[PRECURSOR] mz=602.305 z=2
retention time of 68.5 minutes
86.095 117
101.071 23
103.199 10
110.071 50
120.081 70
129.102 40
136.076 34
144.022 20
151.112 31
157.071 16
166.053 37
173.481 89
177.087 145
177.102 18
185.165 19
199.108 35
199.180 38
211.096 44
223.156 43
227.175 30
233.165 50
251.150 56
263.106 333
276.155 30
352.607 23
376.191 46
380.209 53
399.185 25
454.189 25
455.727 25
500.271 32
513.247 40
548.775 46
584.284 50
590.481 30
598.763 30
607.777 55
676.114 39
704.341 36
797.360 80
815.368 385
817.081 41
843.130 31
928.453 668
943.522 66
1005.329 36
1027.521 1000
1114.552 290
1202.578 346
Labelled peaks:
- 177.087: y_2
- 276.155: y_3
- 251.150: b_2
- 513.247: b_4
- 815.368: b_7
- 928.453: b_8
- 1027.521: b_9
- 1114.552: b_10
- 500.271: y_5-NH3
- 380.209: b_3-H2O
- 797.360: b_7-H2O
- 399.185: b_7-H2O 2+
- 455.727: b_8-H2O 2+
- 548.775: b_10-H2O 2+
- 223.156: a_2
- 86.095: imm(L/I)
- 101.071: imm(Q)
- 110.071: imm(H)
- 120.081: imm(F)
Hits:
1. HLFDSSQLVSA (very strong, 99%)
Modified residues: none; Calculated monoisotopic mass: 1202.5932 Da; Backbone bonds with an ion: 6 of 10; Source protein: Junction-mediating and -regulatory protein (JMY, Q8N9B5); Protein positions: 861-871; Taxon: Homo sapiens; Precursor neutral mass: 1202.595 Da; Stretches of unproven order: H1-L2, F3-D4, S5-Q7

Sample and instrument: The sample comes from Homo sapiens. Conditions of this sample: run type: fraction series; strain: SK-N-MC expressing HLA-A*02:01; material: cells; health: Ewing sarcoma; treatment: untreated; extract: HLA class I peptides (bb7.2 immunoprecipitation); fraction: 10. No protease step here; the peptides were measured undigested. Which instrument? Orbitrap Fusion.